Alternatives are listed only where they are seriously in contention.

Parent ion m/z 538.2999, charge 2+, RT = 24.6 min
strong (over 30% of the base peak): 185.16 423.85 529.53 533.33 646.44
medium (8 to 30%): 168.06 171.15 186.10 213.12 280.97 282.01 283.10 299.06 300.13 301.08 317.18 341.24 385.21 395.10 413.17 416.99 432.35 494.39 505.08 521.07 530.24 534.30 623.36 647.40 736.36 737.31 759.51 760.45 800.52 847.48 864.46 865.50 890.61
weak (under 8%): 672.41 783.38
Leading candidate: QGMILTGTVR - secure, 99%
Modified residues: none | Molecular formula: C45H82N14O14S | Calculated monoisotopic mass: 1074.5856 Da | Matched intensity: 49% | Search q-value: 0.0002 | Source protein: RNA binding S1 domain protein (Ccel_0354, B8I5S2) | Precursor neutral mass: 1074.585 Da
Annotated peaks: [(168.06, "b2-H2O"), (186.10, "b2"), (299.06, "b3-H2O"), (300.13, "b3-NH3"), (317.18, "b3"), (413.17, "b4-NH3"), (432.35, "y4"), (529.53, "precursor-H2O++"), (533.33, "y5"), (534.30, "y5 isotope"), (646.44, "y6"), (647.40, "y6 isotope"), (759.51, "y7"), (760.45, "y7 isotope"), (890.61, "y8")]

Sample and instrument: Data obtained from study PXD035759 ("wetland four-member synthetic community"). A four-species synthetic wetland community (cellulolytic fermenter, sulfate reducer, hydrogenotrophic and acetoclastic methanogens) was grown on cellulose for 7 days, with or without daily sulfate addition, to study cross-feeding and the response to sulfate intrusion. Experimental condition: organism: Ruminiclostridium cellulolyticum + Desulfovibrio vulgaris + Methanospirillum hungatei + Methanosaeta concilii; strain: H10 + Hildenborough + JF-1 + GP6; material: cells (quad-culture cell pellet); medium: modified VM medium with 10 g/L cellulose. Cleavage enzyme: trypsin. Instrument: LTQ Orbitrap Elite, HCD. Expect fragment mass errors of up to 0.5 m/z.